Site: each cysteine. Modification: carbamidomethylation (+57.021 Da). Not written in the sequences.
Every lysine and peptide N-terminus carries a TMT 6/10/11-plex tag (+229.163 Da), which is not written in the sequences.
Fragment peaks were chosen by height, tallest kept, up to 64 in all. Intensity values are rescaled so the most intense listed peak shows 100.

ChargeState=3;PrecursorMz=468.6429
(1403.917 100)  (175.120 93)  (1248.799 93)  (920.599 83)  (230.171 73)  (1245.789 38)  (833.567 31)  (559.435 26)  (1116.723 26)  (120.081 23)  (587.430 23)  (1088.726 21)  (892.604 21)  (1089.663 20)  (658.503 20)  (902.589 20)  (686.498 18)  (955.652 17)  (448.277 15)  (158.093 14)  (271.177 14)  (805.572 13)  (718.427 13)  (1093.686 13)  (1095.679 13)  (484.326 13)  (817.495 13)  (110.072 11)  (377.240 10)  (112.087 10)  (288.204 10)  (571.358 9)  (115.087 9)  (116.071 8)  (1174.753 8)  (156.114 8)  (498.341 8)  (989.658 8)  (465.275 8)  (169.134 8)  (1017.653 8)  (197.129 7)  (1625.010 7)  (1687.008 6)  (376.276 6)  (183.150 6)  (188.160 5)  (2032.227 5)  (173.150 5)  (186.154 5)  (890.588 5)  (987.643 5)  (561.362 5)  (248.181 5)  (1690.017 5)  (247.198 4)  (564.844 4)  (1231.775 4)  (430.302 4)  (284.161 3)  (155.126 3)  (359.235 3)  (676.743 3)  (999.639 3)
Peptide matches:
- KVFSPVIR, 0.99
Modifications: only the fixed ones
Theoretical neutral mass: 1402.9066 Da
Intensity explained: 66%
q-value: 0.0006
Protein match: Protein capicua homolog (CIC, Q96RK0)
Location: 1402-1409
Organism: Homo sapiens
Ions assigned:
prec	1403.917
y1	175.120
b4	920.599
tag ion	230.171
b3	833.567
a1	559.435
b6	1116.723
F immonium	120.081
b1	587.430
a6	1088.726
a4	892.604
a2	658.503
b4-H2O	902.589
b2	686.498
y1-NH3	158.093
y2-NH3	271.177
a3	805.572
y6	718.427
y4	484.326
y7	817.495
R-NH3 immonium	112.087
y2	288.204
y5	571.358
a5	989.658
internal PV-CO	169.134
b5	1017.653
internal PV	197.129
internal SPV	284.161
b5-H2O	999.639

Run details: Sample from Homo sapiens. Digested with trypsin. The mass spectrometer used for acquisition was Q Exactive HF-X. These are deconvoluted peaks, so an ion of higher charge, the precursor included, can appear at its 1+ m/z.